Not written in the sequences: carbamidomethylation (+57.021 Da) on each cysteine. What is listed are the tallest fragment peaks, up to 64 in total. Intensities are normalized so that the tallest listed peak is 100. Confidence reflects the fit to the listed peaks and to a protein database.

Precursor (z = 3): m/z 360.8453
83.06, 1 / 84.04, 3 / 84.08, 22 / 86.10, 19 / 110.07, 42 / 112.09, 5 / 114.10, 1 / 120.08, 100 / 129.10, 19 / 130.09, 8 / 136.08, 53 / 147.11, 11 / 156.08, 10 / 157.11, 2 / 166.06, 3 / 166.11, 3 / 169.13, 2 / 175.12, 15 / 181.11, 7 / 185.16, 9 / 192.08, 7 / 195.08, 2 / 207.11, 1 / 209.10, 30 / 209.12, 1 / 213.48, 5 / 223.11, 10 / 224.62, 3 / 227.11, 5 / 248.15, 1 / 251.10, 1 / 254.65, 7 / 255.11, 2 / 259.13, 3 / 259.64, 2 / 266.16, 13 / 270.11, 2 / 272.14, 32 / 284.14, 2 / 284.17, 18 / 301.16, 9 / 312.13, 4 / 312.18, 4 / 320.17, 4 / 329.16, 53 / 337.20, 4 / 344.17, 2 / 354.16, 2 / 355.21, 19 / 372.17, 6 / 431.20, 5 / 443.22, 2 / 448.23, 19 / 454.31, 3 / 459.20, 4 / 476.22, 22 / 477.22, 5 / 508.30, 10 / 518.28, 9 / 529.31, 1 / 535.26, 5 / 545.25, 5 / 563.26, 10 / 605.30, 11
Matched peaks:
147.11,y1
284.17,y2
355.21,y3
518.28,y4
259.64,y4^2+
605.30,y5
272.14,b2
329.16,b3
476.22,b4
563.26,b5
129.10,y1-H2O
130.09,y1-NH3
266.16,y2-H2O
337.20,y3-H2O
255.11,b2-NH3
312.13,b3-NH3
156.08,b3-H2O^2+
459.20,b4-NH3
545.25,b5-H2O
301.16,a3
448.23,a4
535.26,a5
181.11,internal-AH-CO
209.10,internal-AH
223.11,internal-SY-CO
251.10,internal-SY
372.17,internal-YAH
84.08,imm. K-NH3
110.07,imm. H
112.09,imm. R-NH3
120.08,imm. F
136.08,imm. Y
ID: RN[Deamidated]GFSYAHK, very high
Chemical formula: C48H69N15O14 | Calculated mass: 1079.5148 Da | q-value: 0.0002 | Taxon: Dreissena polymorpha | Measured neutral mass: 1079.514 Da | Stretches of unproven order: R1-N2

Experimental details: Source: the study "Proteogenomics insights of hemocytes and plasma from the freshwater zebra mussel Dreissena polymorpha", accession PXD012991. Taxon: Dreissena polymorpha. Digestion: trypsin. Instrument = Q Exactive.